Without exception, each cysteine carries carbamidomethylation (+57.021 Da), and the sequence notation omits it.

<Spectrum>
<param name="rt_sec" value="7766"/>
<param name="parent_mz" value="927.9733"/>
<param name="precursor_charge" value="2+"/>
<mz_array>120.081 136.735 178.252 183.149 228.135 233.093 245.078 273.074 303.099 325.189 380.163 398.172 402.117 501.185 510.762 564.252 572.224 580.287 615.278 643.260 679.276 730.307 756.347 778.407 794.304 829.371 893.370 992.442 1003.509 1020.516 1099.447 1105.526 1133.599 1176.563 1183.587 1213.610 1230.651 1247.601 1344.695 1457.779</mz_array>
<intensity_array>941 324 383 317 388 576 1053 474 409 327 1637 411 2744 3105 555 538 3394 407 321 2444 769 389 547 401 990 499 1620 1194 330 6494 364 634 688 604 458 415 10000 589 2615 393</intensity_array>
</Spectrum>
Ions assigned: 120.081: imm. F | 228.135: int(LN) | 233.093: b2-H2O+ | 325.189: int(LNP) | 380.163: b3-H2O+ | 398.172: b3+ | 510.762: y8++ | 1020.516: y8+ | 1133.599: y9+ | 1230.651: y10+ | 1344.695: y11+ | 1457.779: y12+
Top candidate: YSFLNPLPNTQEIYR
Chance of being right: 90%
Formula: C86H127N21O25; Calculated monoisotopic mass: 1853.9312 Da; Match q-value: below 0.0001; Residues whose order the peaks leave open: Y1-F3, P8-R15

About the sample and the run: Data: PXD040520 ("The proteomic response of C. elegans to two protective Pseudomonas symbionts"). The sample analysed here came from Caenorhabditis elegans. The sample: material: whole body; genotype: wild type; treatment: Escherichia coli OP50 (control); time: 12 h post L4 (young adult); medium: peptone-free medium plates. Peptides were generated by digestion with trypsin. Tandem mass spectra were obtained on Orbitrap Fusion Lumos by means of HCD fragmentation.